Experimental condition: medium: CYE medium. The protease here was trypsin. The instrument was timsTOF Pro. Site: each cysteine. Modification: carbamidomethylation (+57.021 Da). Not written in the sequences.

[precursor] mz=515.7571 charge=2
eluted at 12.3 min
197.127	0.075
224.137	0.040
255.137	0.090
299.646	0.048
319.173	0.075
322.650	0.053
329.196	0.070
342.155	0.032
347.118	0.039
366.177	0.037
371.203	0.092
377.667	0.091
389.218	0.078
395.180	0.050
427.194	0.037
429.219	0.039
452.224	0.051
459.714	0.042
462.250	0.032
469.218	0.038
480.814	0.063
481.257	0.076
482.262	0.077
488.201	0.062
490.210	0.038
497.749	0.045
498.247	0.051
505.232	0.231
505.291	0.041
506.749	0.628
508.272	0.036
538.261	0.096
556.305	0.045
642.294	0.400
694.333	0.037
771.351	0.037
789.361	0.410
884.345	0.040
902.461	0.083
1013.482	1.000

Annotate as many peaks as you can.
y3 (319.17), y5 (505.23), y6 (642.29), y7 (789.36), y7 2+ (395.18), y8 (902.46), b3 (389.22), y5-NH3 (488.20), y7-H2O (771.35), b2-H2O (224.14), b3-H2O (371.20), b4-H2O (508.27), b6-H2O (694.33), prec-H2O 2+ (506.75), internal FHG (342.16)

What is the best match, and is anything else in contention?
QLFHGEGSR (99%)

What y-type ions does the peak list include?
y3, y5, y6, y7 and y8.